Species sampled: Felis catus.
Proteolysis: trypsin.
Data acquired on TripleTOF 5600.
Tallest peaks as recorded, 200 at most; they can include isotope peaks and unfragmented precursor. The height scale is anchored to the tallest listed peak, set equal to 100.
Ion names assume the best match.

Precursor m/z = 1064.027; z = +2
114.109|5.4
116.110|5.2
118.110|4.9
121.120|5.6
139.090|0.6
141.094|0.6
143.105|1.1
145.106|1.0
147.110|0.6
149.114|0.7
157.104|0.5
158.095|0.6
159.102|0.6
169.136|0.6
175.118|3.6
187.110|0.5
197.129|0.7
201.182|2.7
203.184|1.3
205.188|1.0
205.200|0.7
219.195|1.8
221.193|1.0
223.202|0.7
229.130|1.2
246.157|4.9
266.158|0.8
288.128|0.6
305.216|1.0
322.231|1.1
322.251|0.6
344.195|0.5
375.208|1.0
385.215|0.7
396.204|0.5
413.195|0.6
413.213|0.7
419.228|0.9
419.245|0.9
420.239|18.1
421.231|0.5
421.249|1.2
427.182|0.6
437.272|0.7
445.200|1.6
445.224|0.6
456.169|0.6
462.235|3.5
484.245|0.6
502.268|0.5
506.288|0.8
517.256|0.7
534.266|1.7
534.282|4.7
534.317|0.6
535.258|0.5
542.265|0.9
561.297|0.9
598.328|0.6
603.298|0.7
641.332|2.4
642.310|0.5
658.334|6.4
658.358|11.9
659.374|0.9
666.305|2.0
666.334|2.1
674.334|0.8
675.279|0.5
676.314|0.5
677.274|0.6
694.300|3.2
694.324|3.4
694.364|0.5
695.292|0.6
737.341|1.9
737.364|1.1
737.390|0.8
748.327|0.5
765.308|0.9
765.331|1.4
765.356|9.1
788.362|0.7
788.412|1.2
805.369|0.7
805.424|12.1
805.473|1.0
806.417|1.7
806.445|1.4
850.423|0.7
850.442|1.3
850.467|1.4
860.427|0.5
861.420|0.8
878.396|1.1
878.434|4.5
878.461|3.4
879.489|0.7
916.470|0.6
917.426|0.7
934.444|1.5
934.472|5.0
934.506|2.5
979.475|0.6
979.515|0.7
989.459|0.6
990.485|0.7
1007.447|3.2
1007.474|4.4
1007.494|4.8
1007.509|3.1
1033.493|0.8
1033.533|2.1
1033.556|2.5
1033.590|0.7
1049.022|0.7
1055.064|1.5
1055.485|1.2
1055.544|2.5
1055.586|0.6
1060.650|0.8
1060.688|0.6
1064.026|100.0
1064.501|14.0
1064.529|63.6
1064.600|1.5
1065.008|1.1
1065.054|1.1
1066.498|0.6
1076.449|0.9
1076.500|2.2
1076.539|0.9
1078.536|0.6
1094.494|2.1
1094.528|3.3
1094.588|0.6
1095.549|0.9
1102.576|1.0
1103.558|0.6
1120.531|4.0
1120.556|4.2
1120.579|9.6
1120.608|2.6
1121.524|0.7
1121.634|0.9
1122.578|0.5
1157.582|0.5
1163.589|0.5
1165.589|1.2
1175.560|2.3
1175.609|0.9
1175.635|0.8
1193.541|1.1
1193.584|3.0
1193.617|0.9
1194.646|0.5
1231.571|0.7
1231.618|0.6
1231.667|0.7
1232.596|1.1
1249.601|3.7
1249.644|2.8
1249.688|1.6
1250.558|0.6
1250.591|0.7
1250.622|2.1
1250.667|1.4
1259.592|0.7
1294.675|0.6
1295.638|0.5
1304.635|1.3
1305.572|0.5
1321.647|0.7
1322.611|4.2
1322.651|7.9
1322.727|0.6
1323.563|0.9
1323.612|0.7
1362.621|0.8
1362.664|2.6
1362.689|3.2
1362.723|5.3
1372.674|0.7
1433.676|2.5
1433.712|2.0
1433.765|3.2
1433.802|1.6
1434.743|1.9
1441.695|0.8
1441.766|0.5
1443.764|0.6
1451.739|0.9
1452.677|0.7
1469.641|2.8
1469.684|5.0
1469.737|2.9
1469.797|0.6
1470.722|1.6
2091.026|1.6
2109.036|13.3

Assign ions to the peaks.
tag reporter (114.109), tag reporter (116.110), tag reporter (118.110), tag reporter (121.120), y1-NH3 (158.095), y1 (175.118), SV internal (187.110), PV internal (197.129), y2-NH3 (229.130), y2 (246.157), FPV internal (344.195), b1 (420.239), y4-NH3 (445.200), y4 (462.235), a2 (506.288), b2-NH3 (517.256), b2 (534.282), y5 (561.297), y6-NH3 (641.332), y6 (658.358), a3 (666.305), b3-H2O (676.314), b3-NH3 (677.274), b3 (694.324), b4-NH3 (748.327), b4 (765.356), y14-H2O^2 (788.362), y7 (805.424), a5 (850.442), b5-H2O (860.427), b5-NH3 (861.420), b5 (878.434), y8-H2O (916.470), y8-NH3 (917.426), y8 (934.472), a6 (979.475), b6-H2O (989.459), b6 (1007.474), y9 (1033.533), p-NH3^2 (1055.485), p^2 (1064.026), p^2 isotope (1064.529), b7-H2O (1076.500), b7 (1094.494), y10 (1120.556), a8 (1165.589), b8-H2O (1175.560), b8 (1193.584), y11-H2O (1231.618), y11-NH3 (1232.596), y11 (1249.601), b9-H2O (1304.635), b9-NH3 (1305.572), b9 (1322.611), y12 (1362.689), y13 (1433.712), a10 (1441.695), b10-NH3 (1452.677), b10 (1469.684)

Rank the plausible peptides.
[+304.2054]-DNC[+57.0215]ALESVEFPVSEAR (almost certain)

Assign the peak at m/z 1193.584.
The peak at m/z 1193.584 comes from b8, that is, the first 8 residues (DNCALESV), charge 1+.